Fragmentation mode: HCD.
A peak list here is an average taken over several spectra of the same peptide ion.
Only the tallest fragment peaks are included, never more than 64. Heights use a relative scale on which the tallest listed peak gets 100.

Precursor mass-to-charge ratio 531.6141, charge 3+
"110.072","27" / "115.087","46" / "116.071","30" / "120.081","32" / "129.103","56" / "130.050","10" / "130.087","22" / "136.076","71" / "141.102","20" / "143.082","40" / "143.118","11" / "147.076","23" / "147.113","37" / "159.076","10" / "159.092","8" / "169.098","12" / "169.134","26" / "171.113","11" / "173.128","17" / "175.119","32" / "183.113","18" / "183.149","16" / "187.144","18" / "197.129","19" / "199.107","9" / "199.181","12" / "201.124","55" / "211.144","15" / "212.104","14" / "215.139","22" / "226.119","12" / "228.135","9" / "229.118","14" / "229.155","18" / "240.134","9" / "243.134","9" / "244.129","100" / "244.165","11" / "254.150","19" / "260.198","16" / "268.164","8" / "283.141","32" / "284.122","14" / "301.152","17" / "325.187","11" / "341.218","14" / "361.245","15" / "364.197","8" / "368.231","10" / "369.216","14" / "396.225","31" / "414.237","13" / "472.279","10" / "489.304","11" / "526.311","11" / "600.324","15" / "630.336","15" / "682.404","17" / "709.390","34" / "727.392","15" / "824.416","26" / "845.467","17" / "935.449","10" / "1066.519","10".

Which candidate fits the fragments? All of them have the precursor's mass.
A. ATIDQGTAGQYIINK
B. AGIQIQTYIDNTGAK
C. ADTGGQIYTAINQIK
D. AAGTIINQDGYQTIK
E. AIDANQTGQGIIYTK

AAGTIINQDGYQTIK (D).

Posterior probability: 99%
Ion assignments: y1 = 147.113, y2 = 260.198, y3 = 361.245, y4 = 489.304, y6 = 709.390, y7 = 824.416, y9 = 1066.519, b2 = 143.082, b4 = 301.152, b5 = 414.237, y1-H2O = 129.103, y1-NH3 = 130.087, y4-NH3 = 472.279, y8-NH3 = 935.449, b4-H2O = 283.141, b5-H2O = 396.225, a2 = 115.087, IIN internal = 341.218, imm. Y = 136.076